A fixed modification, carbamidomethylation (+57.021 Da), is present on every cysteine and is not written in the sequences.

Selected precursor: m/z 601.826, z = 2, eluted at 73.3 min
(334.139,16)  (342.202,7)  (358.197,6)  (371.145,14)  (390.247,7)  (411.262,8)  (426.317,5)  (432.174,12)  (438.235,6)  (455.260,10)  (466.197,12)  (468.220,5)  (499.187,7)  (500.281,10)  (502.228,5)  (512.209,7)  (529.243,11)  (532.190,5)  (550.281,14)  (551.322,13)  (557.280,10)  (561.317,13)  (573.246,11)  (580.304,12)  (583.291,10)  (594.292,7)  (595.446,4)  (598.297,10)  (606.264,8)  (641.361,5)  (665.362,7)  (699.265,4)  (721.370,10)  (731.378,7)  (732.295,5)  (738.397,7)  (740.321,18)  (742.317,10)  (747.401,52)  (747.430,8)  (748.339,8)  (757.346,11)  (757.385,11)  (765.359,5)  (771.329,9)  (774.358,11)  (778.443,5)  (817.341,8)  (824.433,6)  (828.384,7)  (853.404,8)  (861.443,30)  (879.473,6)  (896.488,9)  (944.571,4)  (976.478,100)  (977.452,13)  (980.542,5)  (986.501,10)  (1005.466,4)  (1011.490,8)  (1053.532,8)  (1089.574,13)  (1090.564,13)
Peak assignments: 561.317 y5 | 747.401 y6 +W | 861.443 y7 +N | 976.478 y8 +D | 1089.574 y9 +L | 342.202 b3 +ILD | 757.346 b6 +NWD | 438.235 b4-H2O | 740.321 b6-NH3 | 853.404 b7-NH3 | 502.228 internal WDLS | 529.243 internal LDNW
Candidate sequences:
1. ILDNWDLSVK, probability 0.99
Theoretical neutral mass: 1201.6343 Da; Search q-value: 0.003; Observed mass: 1201.637 Da; Peptide ends: one end was not made by the enzyme; Residues whose order the peaks leave open: L7-K10

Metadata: Source organism: Flavobacterium johnsoniae. Recorded for this sample: medium: CYE medium. Enzyme: trypsin. Spectra from timsTOF Pro.